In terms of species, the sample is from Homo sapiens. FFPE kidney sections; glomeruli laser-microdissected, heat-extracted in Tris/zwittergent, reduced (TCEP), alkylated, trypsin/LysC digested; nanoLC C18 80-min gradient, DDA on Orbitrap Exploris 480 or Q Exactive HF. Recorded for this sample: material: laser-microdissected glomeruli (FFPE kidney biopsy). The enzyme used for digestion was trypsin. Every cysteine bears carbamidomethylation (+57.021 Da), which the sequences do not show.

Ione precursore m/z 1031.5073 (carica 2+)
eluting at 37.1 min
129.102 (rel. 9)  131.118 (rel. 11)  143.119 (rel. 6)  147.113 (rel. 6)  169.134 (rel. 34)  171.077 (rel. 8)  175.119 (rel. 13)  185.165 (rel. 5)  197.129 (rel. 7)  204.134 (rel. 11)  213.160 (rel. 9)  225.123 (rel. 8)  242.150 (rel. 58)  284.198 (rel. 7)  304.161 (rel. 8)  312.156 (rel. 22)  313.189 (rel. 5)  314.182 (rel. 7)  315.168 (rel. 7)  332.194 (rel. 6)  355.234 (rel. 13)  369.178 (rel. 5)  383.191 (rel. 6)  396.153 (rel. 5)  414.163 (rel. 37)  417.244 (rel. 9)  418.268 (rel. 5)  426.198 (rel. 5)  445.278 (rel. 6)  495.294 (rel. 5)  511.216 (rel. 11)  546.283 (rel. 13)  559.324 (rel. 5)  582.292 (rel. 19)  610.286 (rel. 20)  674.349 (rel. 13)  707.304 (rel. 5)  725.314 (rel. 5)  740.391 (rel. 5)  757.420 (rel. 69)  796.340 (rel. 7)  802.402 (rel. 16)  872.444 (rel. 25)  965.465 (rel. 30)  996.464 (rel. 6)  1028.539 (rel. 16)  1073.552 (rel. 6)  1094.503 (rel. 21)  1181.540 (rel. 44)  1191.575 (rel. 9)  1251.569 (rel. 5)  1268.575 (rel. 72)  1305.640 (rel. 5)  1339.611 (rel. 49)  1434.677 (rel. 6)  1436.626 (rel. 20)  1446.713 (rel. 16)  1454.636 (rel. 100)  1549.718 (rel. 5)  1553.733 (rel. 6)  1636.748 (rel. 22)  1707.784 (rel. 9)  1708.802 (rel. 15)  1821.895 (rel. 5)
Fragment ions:
m/z 147.113: y1+ +K
m/z 204.134: y2+ +G
m/z 332.194: y3+ +Q
m/z 445.278: y4+ +L
m/z 559.324: y5+ +N
m/z 757.420: y7+ +PT
m/z 872.444: y8+ +D
m/z 1028.539: y9+ +K(+27.99)
m/z 1305.640: y11+ +NY
m/z 1434.677: y12+ +E
m/z 1549.718: y13+ +D
m/z 1636.748: y14+ +S
m/z 1707.784: y15+ +A
m/z 242.150: b2+ +LQ
m/z 355.234: b3+ +I
m/z 129.102: y1-H2O+
m/z 314.182: y3-H2O+
m/z 315.168: y3-NH3+
m/z 740.391: y7-NH3+
m/z 225.123: b2-NH3+
m/z 495.294: b5-H2O+
m/z 313.189: internal QIA
m/z 369.178: internal K(+27.99)DP
m/z 1708.802: y15+ 13C
Candidates, best first: {"LQIASDENYK(+27.99)DPTNLQGK": "90%"}
PTMs: formylation on K10 | Precursor mass error: -0.7 ppm | Intensity explained: 32% | Cleavages seen: 14 of 17 | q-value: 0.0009 | Organism: Homo sapiens | Observed mass: 2061.000 Da | Order not fixed by the main ion series: L1-Q2, N8-Y9, P12-T13